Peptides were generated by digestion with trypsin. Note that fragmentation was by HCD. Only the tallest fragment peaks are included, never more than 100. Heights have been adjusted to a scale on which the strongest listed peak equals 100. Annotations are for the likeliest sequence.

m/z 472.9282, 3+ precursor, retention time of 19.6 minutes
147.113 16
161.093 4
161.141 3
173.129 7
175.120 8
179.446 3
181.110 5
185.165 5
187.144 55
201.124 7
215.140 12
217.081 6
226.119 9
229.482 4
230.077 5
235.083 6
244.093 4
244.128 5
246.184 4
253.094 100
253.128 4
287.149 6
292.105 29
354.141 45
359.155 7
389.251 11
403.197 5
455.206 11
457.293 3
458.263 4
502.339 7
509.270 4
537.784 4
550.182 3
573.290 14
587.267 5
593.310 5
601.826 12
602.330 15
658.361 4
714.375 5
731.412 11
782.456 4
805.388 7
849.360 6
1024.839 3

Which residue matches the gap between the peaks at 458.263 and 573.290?
Gap: 115.027 | Match: aspartate (D) | Residue mass: 115.027

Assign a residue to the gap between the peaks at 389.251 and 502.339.
For a gap of 113.088, the match is leucine or isoleucine (L/I), with residue mass 113.084.

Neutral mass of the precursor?
Applying (m/z − 1.00728) × 3 yields 1415.763 Da.

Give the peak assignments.
147.113 -> y1 | 187.144 -> a2 | 215.140 -> b2 | 287.149 -> b5^2 | 359.155 -> int. KDD | 389.251 -> y3 | 458.263 -> b4 | 502.339 -> y4 | 537.784 -> y9^2 | 573.290 -> b5 | 593.310 -> y10-NH3^2 | 601.826 -> y10^2 | 602.330 -> y10^2 iso1 | 658.361 -> y11^2 | 714.375 -> y6-NH3 | 731.412 -> y6

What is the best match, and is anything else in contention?
TLKDDIDNINKK (firm, 99%)

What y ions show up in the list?
y1, y3, y4, y6, y9, y10 and y11.